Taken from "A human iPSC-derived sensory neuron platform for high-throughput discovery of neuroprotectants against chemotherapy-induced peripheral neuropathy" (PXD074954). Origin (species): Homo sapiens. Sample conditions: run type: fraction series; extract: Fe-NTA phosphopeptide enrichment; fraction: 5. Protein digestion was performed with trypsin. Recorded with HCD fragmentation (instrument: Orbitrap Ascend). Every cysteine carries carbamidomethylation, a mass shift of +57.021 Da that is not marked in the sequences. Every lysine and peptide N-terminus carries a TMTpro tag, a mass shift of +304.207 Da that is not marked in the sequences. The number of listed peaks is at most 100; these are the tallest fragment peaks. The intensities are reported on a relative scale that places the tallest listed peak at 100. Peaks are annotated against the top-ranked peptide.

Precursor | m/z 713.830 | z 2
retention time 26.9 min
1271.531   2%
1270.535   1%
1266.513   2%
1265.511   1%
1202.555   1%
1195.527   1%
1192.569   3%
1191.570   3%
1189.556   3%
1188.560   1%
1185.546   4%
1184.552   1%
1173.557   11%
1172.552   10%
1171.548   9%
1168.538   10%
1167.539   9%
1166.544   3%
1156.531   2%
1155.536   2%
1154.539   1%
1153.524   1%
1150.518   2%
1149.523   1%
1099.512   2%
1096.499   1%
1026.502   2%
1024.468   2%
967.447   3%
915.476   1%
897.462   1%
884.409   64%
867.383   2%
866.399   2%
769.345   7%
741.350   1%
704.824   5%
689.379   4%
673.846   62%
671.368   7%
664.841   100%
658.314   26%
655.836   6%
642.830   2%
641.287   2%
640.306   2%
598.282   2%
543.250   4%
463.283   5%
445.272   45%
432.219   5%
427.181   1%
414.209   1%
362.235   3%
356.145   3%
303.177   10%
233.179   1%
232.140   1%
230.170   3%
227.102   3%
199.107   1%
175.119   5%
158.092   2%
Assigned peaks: 158.092 [y1-NH3], 175.119 [y1], 199.107 [int PE-CO], 227.102 [int PE], 232.140 [y2], 303.177 [y3], 356.145 [int EPE], 362.235 [b1], 414.209 [y4-H2O], 427.181 [int PEEA], 432.219 [y4], 445.272 [b2-H3PO4], 543.250 [b2], 640.306 [b3], 641.287 [y6-NH3], 658.314 [y6], 664.841 [p-H3PO4++], 671.368 [b4-H3PO4], 704.824 [p-H2O++], 741.350 [a4], 769.345 [b4], 866.399 [b5], 867.383 [y8-NH3], 884.409 [y8], 897.462 [b6-H3PO4], 967.447 [y9-H3PO4], 1026.502 [b7-H3PO4], 1195.527 [b8]
Assignment: GT[+79.9663]PEPEEAGR
Probability correct: 99%
Modifications: phosphorylation on T2
Formula: C50[13C]7H93N14[15N]2O24P
Calculated monoisotopic mass: 1425.6462 Da
Explained intensity: 64%
Bond coverage: 9 of 9
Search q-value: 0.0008
Source protein: Zinc finger and BTB domain-containing protein 47 (ZBTB47, Q9UFB7)
Species: Homo sapiens